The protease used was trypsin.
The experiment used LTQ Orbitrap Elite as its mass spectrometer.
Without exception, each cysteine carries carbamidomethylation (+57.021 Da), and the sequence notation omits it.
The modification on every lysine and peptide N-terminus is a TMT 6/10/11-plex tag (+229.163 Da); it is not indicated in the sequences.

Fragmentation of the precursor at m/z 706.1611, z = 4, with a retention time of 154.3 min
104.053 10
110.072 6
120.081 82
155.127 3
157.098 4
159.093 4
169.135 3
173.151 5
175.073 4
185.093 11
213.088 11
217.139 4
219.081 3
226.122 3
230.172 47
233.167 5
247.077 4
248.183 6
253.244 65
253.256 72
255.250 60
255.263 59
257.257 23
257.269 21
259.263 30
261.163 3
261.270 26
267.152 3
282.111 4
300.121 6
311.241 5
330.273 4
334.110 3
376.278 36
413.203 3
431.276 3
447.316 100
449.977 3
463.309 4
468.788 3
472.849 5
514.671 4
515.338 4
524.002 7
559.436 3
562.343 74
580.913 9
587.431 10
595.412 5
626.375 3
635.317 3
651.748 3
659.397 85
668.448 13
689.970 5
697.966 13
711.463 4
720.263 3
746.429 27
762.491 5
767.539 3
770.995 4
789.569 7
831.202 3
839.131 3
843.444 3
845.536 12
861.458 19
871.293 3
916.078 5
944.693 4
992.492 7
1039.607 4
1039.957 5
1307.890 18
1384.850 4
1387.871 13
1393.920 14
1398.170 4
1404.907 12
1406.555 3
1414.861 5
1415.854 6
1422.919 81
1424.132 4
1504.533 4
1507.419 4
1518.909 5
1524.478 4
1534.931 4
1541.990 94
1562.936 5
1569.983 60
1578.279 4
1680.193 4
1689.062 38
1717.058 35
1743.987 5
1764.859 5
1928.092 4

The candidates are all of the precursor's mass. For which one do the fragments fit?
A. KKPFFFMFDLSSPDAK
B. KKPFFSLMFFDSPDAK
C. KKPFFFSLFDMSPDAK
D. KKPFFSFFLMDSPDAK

D fits best. Series b and y, matched ions: 9 for A, 11 for B, 12 for C and 15 for D.

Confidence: 99%
Assigned peaks:
  104.05 M immonium
  120.08 F immonium
  157.10 internal SP-CO
  185.09 internal SP
  213.09 internal PD
  219.08 internal MD-CO
  230.17 tag ion
  233.17 internal FL-CO
  247.08 internal MD
  261.16 internal FL
  282.11 internal DSP-H2O
  300.12 internal DSP
  334.11 internal MDS
  376.28 y1
  447.32 y2
  472.85 b2²⁺
  524.00 b7³⁺
  559.44 a1
  562.34 y3
  587.43 b1
  659.40 y4
  668.45 b5²⁺
  746.43 y5
  843.44 y6-H2O
  861.46 y6
  944.69 b2
  992.49 y7
  1404.91 b6-H2O
  1422.92 b6
  1541.99 a7
  1569.98 b7
  1689.06 a8
  1717.06 b8